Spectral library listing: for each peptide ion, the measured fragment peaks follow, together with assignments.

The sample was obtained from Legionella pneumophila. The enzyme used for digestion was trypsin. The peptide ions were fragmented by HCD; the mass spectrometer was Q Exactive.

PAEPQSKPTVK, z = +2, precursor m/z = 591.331
129.102	125	y1-H2O
130.086	77	y1-NH3
141.102	330	a2
147.113	143	y1
159.077	43	?
169.097	676	b2
199.144	38	?
201.087	48	AE internal
212.995	57	?
213.002	141	?
217.082	40	?
226.118	86	PQ internal
230.113	102	?
246.181	76	y2
270.145	68	a3
298.140	819	b3
302.361	127	?
329.182	101	?
339.203	58	?
357.213	46	?
400.256	35	?
410.240	44	?
426.271	40	y4-H2O
428.250	70	?
441.246	112	PQSK internal
442.764	205	y8²⁺
444.282	255	y4
498.280	163	y9-H2O²⁺
507.286	41	y9²⁺
542.804	40	y10²⁺
572.377	54	y5
659.410	107	y6
738.379	51	b7
738.416	89	?
787.469	48	y7
866.511	59	y8-H2O
884.520	999	y8
995.556	47	y9-H2O
1013.562	105	y9
1084.600	79	y10
How sure: high

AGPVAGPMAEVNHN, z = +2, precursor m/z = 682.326
110.072	141	immonium H
155.082	216	GP internal
169.134	960	PV-CO internal
182.082	95	?
197.129	283	PV internal
214.608	81	?
214.615	148	?
226.119	415	b3
226.155	139	?
235.108	75	?
252.109	90	y2-H2O
254.150	192	GPV internal
263.102	96	?
268.166	165	PVA internal
270.120	140	y2
297.192	609	a4
302.365	185	?
311.171	90	?
323.208	142	?
325.187	350	b4
349.114	78	?
351.203	182	?
368.229	398	a5
382.208	86	?
384.163	279	y3
396.224	256	b5
425.251	183	a6
453.246	116	b6
483.231	126	y4
612.273	111	y5
779.351	79	?
836.372	110	?
894.379	79	y8-NH3
907.409	90	?
911.405	483	y8
951.400	171	y9-NH3
968.427	999	y9
1022.437	150	y10-NH3
1039.463	661	y10
1138.531	73	y11
How sure: high

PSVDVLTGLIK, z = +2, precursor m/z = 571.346
102.055	128	?
110.072	233	?
120.081	911	?
129.102	331	y1-H2O
130.087	175	y1-NH3
132.102	999	?
136.076	203	?
139.076	125	?
143.118	131	GL-CO internal
147.113	427	y1
157.097	590	a2
157.134	465	?
166.086	251	?
167.082	407	b2-H2O
171.113	158	GL internal
173.129	144	?
185.092	795	b2
185.129	179	?
185.165	148	?
188.071	128	?
199.181	153	?
201.123	208	?
203.139	836	?
214.552	374	?
215.139	190	LT internal
243.134	128	?
260.197	228	y2
266.150	271	b3-H2O
302.365	330	?
381.177	128	b4-H2O
399.187	367	b4
430.302	145	y4
531.351	313	y5
644.434	368	y6
743.503	334	y7
803.322	126	?
821.332	209	?
858.530	639	y8
957.599	572	y9
1044.630	939	y10
How sure: high